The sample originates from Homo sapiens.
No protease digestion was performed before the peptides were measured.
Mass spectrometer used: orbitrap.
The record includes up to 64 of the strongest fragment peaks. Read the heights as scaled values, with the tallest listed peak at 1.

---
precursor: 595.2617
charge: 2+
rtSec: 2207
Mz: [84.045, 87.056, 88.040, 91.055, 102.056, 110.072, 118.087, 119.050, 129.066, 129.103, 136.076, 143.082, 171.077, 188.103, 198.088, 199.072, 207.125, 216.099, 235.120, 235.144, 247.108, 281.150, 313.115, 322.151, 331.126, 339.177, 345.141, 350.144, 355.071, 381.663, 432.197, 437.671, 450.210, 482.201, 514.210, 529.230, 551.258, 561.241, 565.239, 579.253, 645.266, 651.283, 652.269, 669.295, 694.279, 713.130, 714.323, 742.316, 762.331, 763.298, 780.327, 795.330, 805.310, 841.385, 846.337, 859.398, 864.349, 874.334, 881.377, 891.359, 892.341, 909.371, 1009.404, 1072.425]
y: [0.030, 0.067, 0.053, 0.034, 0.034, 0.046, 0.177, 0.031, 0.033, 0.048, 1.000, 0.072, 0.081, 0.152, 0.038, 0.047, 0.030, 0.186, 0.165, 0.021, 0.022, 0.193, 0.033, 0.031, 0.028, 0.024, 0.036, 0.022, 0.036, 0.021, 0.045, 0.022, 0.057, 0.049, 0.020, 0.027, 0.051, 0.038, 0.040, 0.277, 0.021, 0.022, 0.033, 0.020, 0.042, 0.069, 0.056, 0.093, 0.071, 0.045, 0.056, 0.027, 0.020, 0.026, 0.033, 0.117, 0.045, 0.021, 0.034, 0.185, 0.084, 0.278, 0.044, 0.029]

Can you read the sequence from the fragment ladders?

The precursor at m/z 595.2617 with charge 2+ has a neutral mass of 1188.509 Da.

y ladder (C-terminus first), start = water + proton (19.018):
y1 118.087: +99.069 = V
y2 281.150: +163.063 = Y
y? 859.398: +578.248 = unidentified residues
MH+ exceeds the last y ion by 330.12, corresponding to unidentified residues

b series, read from the N-terminus, beginning at a proton (1.007):
b2 216.099: +215.092 = a gap, perhaps N + T, or Q + S
b3 331.126: +115.027 = D
b5 565.239: +234.113 = a gap, perhaps A + Y, or F + S, or H + P
b6 652.269: +87.030 = S
b7 780.327: +128.058 = Q
b8 909.371: +129.044 = E
b9 1072.425: +163.054 = Y
MH+ less water exceeds the last b ion by 99.08, corresponding to V

From these steps alone: <215.092>D<234.113>SQEYV.

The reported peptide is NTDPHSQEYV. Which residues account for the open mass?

215.092: NT, 215.091 by calculation
234.113: PH, 234.112 by calculation
Peptide mass: 1188.505 Da (calculated).

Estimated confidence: 99%
Labelled peaks:
- 84.045: immonium E-H2O
- 87.056: a1
- 88.040: immonium D
- 102.056: immonium E
- 110.072: immonium H
- 118.087: y1
- 136.076: immonium Y
- 188.103: a2
- 198.088: b2-H2O
- 199.072: b2-NH3
- 207.125: int PH-CO
- 216.099: b2
- 235.120: int PH
- 281.150: y2
- 313.115: b3-H2O
- 322.151: int PHS
- 331.126: b3
- 345.141: int SQE
- 350.144: int DPH
- 381.663: b7-H2O++
- 450.210: int PHSQ
- 482.201: int HSQE
- 529.230: y9-H2O++
- 565.239: b5
- 579.253: int PHSQE
- 652.269: b6
- 742.316: int PHSQEY
- 763.298: b7-NH3
- 780.327: b7
- 841.385: y7-H2O
- 859.398: y7
- 881.377: a8
- 891.359: b8-H2O
- 892.341: b8-NH3
- 909.371: b8
- 1072.425: b9